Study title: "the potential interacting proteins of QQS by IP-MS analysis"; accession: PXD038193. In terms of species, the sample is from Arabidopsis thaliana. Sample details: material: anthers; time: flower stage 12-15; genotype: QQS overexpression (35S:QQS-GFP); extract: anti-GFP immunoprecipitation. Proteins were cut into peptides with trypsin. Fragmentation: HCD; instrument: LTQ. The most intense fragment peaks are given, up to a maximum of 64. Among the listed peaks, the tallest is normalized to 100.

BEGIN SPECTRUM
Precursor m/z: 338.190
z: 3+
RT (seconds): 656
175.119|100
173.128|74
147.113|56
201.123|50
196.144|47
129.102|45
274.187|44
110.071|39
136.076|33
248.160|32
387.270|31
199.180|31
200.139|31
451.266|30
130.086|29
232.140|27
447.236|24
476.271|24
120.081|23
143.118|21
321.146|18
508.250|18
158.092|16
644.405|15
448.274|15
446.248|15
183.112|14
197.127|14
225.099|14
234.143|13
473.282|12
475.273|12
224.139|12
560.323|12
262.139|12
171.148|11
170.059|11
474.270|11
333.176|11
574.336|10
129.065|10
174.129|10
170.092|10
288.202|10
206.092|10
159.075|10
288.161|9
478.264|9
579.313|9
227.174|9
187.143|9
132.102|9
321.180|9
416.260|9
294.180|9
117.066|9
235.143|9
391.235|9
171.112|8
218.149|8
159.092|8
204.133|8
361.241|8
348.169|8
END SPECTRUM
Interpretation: GSSHGSLLVR (prob. 0.99)
Mods: none
Monoisotopic mass: 1011.5461 Da
Matched intensity: 21%
Backbone bonds with an ion: 6 of 9
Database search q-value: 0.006
Residues whose order the peaks leave open: G5-L7
Annotated peaks: y1 (175.119), y2 (274.187), y3 (387.270), y6 (644.405), y7^2 (391.235), y9^2 (478.264), y1-NH3 (158.092), a2 (117.066), H immonium (110.071)